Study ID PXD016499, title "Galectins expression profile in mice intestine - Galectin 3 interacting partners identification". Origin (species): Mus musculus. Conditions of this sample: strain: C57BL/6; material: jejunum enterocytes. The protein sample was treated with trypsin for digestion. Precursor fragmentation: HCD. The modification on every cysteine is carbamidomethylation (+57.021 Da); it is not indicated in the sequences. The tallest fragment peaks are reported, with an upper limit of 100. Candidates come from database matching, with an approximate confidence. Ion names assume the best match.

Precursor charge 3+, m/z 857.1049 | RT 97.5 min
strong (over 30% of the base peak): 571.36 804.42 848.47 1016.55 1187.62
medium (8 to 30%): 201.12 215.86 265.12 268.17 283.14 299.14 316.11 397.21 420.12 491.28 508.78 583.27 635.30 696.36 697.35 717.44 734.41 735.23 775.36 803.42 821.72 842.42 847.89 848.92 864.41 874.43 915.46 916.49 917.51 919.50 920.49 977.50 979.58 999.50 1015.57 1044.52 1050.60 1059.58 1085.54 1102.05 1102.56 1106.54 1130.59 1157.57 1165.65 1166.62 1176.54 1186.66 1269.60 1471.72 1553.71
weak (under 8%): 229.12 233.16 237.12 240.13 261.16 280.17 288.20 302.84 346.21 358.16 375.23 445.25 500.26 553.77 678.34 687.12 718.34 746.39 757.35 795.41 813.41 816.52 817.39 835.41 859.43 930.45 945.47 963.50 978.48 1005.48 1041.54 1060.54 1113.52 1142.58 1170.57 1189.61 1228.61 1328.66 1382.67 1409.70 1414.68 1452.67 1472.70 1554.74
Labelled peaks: 237.12 a2; 265.12 b2; 283.14 int(NPA); 288.20 y2; 375.23 y3; 500.26 y9-NH3++; 508.78 y9++; 553.77 b10++; 571.36 y5; 635.30 b11++; 734.41 y6; 817.39 b15-NH3++; 848.47 y7; 864.41 b8; 919.50 y8; 977.50 b9; 1016.55 y9; 1106.54 b10; 1130.59 y10; 1170.57 y11-NH3; 1187.62 y11; 1269.60 b11; 1382.67 b12
Suggested sequence: YTADGKEVLEYLGNPANYPVSIR
Est. probability: 99%
Other possibilities: -
Modifications: none; Elemental formula: C116H177N29O37; Calculated monoisotopic mass: 2568.2860 Da; Explained intensity: 37%; Cleavages seen: 14 of 22; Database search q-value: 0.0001; Source protein: Trafficking protein particle complex subunit 4 (Trappc4, Q9ES56); Protein's organism: Mus musculus; Neutral mass: 2568.293 Da